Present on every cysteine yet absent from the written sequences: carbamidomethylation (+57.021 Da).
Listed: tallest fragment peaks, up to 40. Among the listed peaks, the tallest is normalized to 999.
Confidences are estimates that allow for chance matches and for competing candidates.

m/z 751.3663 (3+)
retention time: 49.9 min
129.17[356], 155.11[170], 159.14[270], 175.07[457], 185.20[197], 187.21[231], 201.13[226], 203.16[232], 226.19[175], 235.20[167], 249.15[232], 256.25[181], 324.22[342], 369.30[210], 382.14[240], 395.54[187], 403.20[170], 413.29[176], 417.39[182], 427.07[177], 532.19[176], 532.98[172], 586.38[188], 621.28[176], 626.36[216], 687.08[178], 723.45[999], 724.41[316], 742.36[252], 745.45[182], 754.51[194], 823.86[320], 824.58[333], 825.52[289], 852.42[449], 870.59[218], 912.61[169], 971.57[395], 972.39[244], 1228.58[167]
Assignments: 175.07 -> y1 | 626.36 -> y5 | 723.45 -> y6 | 824.58 -> y7 | 971.57 -> y8 | 586.38 -> y10(2+) | 1228.58 -> y11 | 324.22 -> b2 | 852.42 -> b8 | 427.07 -> b8(2+) | 256.25 -> y2-H2O | 912.61 -> b18-H2O(2+) | 745.45 -> precursor-H2O(3+) | 159.14 -> imm(W) | 724.41 -> y6 M+1 | 972.39 -> y8 M+1
Ranking:
1) HWAGVSDVATGAEFTPNTHVR [very strong, 99%]
Elemental formula: C99H146N30O31 | Theoretical neutral mass: 2251.0770 Da | Precursor error: +0.0 ppm | Explained intensity: 50% | Bonds covered: 9 of 20 | Measured neutral mass: 2251.077 Da | Order taken from the database: H1-W2, A3-V8, A9-T10, A12-E13, N17-V20

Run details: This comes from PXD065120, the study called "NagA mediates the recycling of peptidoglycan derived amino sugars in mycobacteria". Derived from Mycolicibacterium smegmatis. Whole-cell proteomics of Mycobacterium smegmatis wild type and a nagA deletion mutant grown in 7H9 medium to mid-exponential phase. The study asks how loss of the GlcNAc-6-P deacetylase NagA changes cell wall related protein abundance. Experimental condition: material: whole cells; medium: Middlebrook 7H9; time: mid-exponential phase (OD600 0.8); genotype: wild type. Protease for the digest: trypsin. Spectrometer: Orbitrap Fusion. Fragment masses are of low resolution, good to about 0.5 m/z.